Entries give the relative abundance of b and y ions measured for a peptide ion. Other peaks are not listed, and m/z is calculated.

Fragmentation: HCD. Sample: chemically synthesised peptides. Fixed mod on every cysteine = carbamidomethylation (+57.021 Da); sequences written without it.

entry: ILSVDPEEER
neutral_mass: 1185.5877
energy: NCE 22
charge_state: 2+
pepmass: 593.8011
mz 175.119 intensity 1 [y1], mz 227.175 intensity 42 [b2], mz 304.162 intensity 2 [y2]
mz 314.207 intensity 9 [b3], mz 330.153 intensity 1 [y5++], mz 387.667 intensity 2 [y6++]
mz 413.276 intensity 2 [b4], mz 433.204 intensity 1 [y3], mz 437.201 intensity 1 [y7++]
mz 480.717 intensity 7 [y8++], mz 528.303 intensity 8 [b5], mz 537.259 intensity 9 [y9++]
mz 562.247 intensity 1 [y4], mz 659.299 intensity 29 [y5], mz 754.398 intensity 1 [b7]
mz 774.326 intensity 28 [y6], mz 873.395 intensity 12 [y7], mz 883.441 intensity 1 [b8]
mz 960.427 intensity 100 [y8], mz 1073.511 intensity 7 [y9]

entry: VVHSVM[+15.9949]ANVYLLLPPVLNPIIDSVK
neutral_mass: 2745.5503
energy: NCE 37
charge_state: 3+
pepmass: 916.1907
mz 147.113 intensity 22 [y1], mz 333.213 intensity 8 [y3], mz 427.713 intensity 21 [b8++]
mz 448.240 intensity 7 [y4], mz 477.247 intensity 43 [b9++], mz 522.303 intensity 19 [b5]
mz 558.779 intensity 6 [b10++], mz 561.324 intensity 6 [y5], mz 646.385 intensity 56 [y12++]
mz 669.339 intensity 17 [b6], mz 740.376 intensity 20 [b7], mz 771.461 intensity 42 [y7]
mz 854.419 intensity 46 [b8], mz 885.504 intensity 19 [y8], mz 953.487 intensity 100 [b9]
mz 998.588 intensity 19 [y9], mz 1116.551 intensity 56 [b10], mz 1194.709 intensity 22 [y11]
mz 1229.635 intensity 29 [b11], mz 1291.762 intensity 98 [y12], mz 1342.719 intensity 8 [b12]

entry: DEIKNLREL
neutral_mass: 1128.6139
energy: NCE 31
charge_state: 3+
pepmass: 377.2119
mz 132.102 intensity 32 [y1], mz 245.077 intensity 14 [b2], mz 386.737 intensity 23 [y6++]
mz 417.246 intensity 39 [y3], mz 530.330 intensity 43 [y4], mz 644.373 intensity 100 [y5]
mz 772.468 intensity 36 [y6]

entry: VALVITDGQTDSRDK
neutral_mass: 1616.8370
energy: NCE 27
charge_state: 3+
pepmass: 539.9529
mz 147.113 intensity 2 [y1], mz 171.113 intensity 25 [b2], mz 284.197 intensity 22 [b3]
mz 383.265 intensity 6 [b4], mz 453.717 intensity 6 [y8++], mz 505.273 intensity 4 [y4]
mz 511.231 intensity 9 [y9++], mz 561.755 intensity 34 [y10++], mz 618.297 intensity 100 [y11++]
mz 620.300 intensity 1 [y5], mz 667.831 intensity 59 [y12++], mz 721.348 intensity 4 [y6]
mz 724.373 intensity 78 [y13++], mz 759.892 intensity 36 [y14++], mz 849.406 intensity 2 [y7]
mz 906.428 intensity 5 [y8], mz 1021.454 intensity 5 [y9], mz 1122.502 intensity 6 [y10]
mz 1235.586 intensity 3 [y11]

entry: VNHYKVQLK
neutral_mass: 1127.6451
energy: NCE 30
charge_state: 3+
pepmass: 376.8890
mz 147.113 intensity 100 [y1], mz 244.166 intensity 14 [y4++], mz 260.197 intensity 23 [y2]
mz 388.255 intensity 12 [y3], mz 435.235 intensity 25 [b7++], mz 458.274 intensity 58 [y7++]
mz 487.324 intensity 19 [y4], mz 515.296 intensity 73 [y8++], mz 615.419 intensity 18 [y5]
mz 778.482 intensity 32 [y6]

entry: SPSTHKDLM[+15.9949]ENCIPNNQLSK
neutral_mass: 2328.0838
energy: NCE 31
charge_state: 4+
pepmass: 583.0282
mz 147.113 intensity 3 [y1], mz 185.092 intensity 4 [b2], mz 234.145 intensity 5 [y2]
mz 272.124 intensity 1 [b3], mz 347.229 intensity 2 [y3], mz 400.717 intensity 20 [y7++]
mz 419.524 intensity 7 [b11+++], mz 472.868 intensity 4 [b12+++], mz 507.240 intensity 2 [b9++]
mz 510.231 intensity 3 [b5], mz 571.761 intensity 6 [b10++], mz 589.330 intensity 5 [y5]
mz 628.782 intensity 23 [b11++], mz 703.373 intensity 9 [y6], mz 708.798 intensity 34 [b12++]
mz 765.340 intensity 5 [b13++], mz 800.426 intensity 100 [y7], mz 1013.472 intensity 1 [b9]

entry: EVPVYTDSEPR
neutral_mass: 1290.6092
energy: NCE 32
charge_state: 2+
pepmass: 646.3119
mz 175.119 intensity 2 [y1], mz 229.118 intensity 6 [b2], mz 272.172 intensity 27 [y2]
mz 326.171 intensity 2 [b3], mz 401.214 intensity 1 [y3], mz 434.196 intensity 1 [y7++]
mz 488.246 intensity 16 [y4], mz 532.256 intensity 44 [y9++], mz 603.273 intensity 12 [y5]
mz 704.321 intensity 33 [y6], mz 867.384 intensity 100 [y7], mz 966.453 intensity 22 [y8]
mz 1063.505 intensity 39 [y9]

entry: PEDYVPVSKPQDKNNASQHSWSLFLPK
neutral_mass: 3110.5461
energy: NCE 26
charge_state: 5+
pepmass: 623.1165
mz 147.113 intensity 25 [y1], mz 227.103 intensity 41 [b2], mz 244.166 intensity 91 [y2]
mz 342.130 intensity 37 [b3], mz 357.250 intensity 11 [y3], mz 505.193 intensity 94 [b4]
mz 533.267 intensity 8 [b14+++], mz 557.806 intensity 15 [y9++], mz 571.281 intensity 6 [b15+++]
mz 604.261 intensity 79 [b5], mz 665.351 intensity 16 [y11++], mz 667.338 intensity 9 [y17+++]
mz 699.689 intensity 64 [y18+++], mz 700.870 intensity 12 [y12++], mz 704.434 intensity 27 [y6]
mz 712.343 intensity 21 [b19+++], mz 742.375 intensity 20 [b13++], mz 742.387 intensity 20 [y19+++]
mz 771.398 intensity 57 [y20+++], mz 799.396 intensity 11 [b14++], mz 800.383 intensity 11 [b7]
mz 803.380 intensity 10 [b21+++], mz 804.420 intensity 21 [y21+++], mz 836.771 intensity 100 [y22+++]
mz 890.513 intensity 14 [y7], mz 977.545 intensity 17 [y8]

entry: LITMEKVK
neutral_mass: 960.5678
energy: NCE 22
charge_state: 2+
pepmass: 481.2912
mz 147.113 intensity 3 [y1], mz 227.175 intensity 28 [b2], mz 246.181 intensity 1 [y2]
mz 328.223 intensity 4 [b3], mz 368.207 intensity 11 [y6++], mz 374.276 intensity 2 [y3]
mz 424.749 intensity 6 [y7++], mz 503.319 intensity 4 [y4], mz 588.306 intensity 1 [b5]
mz 634.359 intensity 9 [y5], mz 716.401 intensity 1 [b6], mz 735.407 intensity 100 [y6]
mz 815.470 intensity 4 [b7], mz 848.491 intensity 5 [y7]

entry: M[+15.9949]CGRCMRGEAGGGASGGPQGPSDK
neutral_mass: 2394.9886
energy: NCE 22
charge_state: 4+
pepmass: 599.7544
mz 147.113 intensity 4 [y1], mz 223.616 intensity 2 [y4++], mz 252.127 intensity 2 [y5++]
mz 262.140 intensity 5 [y2], mz 316.156 intensity 1 [y6++], mz 349.172 intensity 3 [y3]
mz 364.682 intensity 100 [y7++], mz 393.193 intensity 49 [y8++], mz 421.704 intensity 41 [y9++]
mz 446.225 intensity 23 [y4], mz 465.220 intensity 45 [y10++], mz 466.183 intensity 7 [b13+++]
mz 489.862 intensity 17 [b14+++], mz 500.738 intensity 3 [y11++], mz 503.246 intensity 59 [y5]
mz 513.198 intensity 27 [b8++], mz 518.872 intensity 26 [b15+++], mz 537.880 intensity 13 [b16+++]
mz 556.887 intensity 38 [b17+++], mz 577.720 intensity 1 [b9++], mz 589.238 intensity 5 [b18+++]
mz 631.305 intensity 9 [y6], mz 631.924 intensity 17 [b19+++], mz 641.749 intensity 1 [b11++]
mz 650.931 intensity 18 [b20+++], mz 670.260 intensity 4 [b12++], mz 683.282 intensity 1 [b21+++]
mz 698.771 intensity 40 [b13++], mz 712.293 intensity 2 [b22+++], mz 728.357 intensity 59 [y7]
mz 734.289 intensity 98 [b14++], mz 750.635 intensity 2 [b23+++], mz 777.805 intensity 40 [b15++]
mz 785.379 intensity 21 [y8], mz 806.316 intensity 35 [b16++], mz 834.827 intensity 79 [b17++]
mz 842.400 intensity 29 [y9], mz 929.432 intensity 11 [y10], mz 947.382 intensity 4 [b19++]
mz 975.893 intensity 2 [b20++]

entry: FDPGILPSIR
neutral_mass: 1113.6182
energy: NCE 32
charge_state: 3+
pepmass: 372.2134
mz 175.119 intensity 35 [y1], mz 236.648 intensity 3 [y4++], mz 263.103 intensity 11 [b2]
mz 288.203 intensity 26 [y2], mz 375.235 intensity 9 [y3], mz 417.177 intensity 28 [b4]
mz 472.288 intensity 100 [y4], mz 530.261 intensity 23 [b5], mz 585.372 intensity 6 [y5]
mz 643.345 intensity 4 [b6], mz 755.477 intensity 5 [y7]

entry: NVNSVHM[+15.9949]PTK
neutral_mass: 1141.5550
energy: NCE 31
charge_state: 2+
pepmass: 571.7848
mz 214.119 intensity 55 [b2], mz 345.213 intensity 15 [y3], mz 465.229 intensity 23 [y8++]
mz 492.249 intensity 13 [y4], mz 629.308 intensity 15 [y5], mz 728.376 intensity 14 [y6]
mz 815.408 intensity 22 [y7], mz 929.451 intensity 100 [y8]

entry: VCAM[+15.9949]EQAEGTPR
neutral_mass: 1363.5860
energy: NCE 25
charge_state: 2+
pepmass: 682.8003
mz 175.119 intensity 3 [y1], mz 260.106 intensity 75 [b2], mz 272.172 intensity 63 [y2]
mz 331.143 intensity 28 [b3], mz 373.219 intensity 11 [y3], mz 430.241 intensity 42 [y4]
mz 478.179 intensity 20 [b4], mz 517.732 intensity 4 [y9++], mz 553.251 intensity 20 [y10++]
mz 559.283 intensity 28 [y5], mz 607.221 intensity 14 [b5], mz 630.321 intensity 44 [y6]
mz 633.266 intensity 71 [y11++], mz 735.280 intensity 12 [b6], mz 758.379 intensity 32 [y7]
mz 806.317 intensity 10 [b7], mz 887.422 intensity 43 [y8], mz 935.360 intensity 12 [b8]
mz 992.381 intensity 4 [b9], mz 1034.457 intensity 34 [y9], mz 1093.429 intensity 13 [b10]
mz 1105.494 intensity 100 [y10], mz 1265.525 intensity 3 [y11]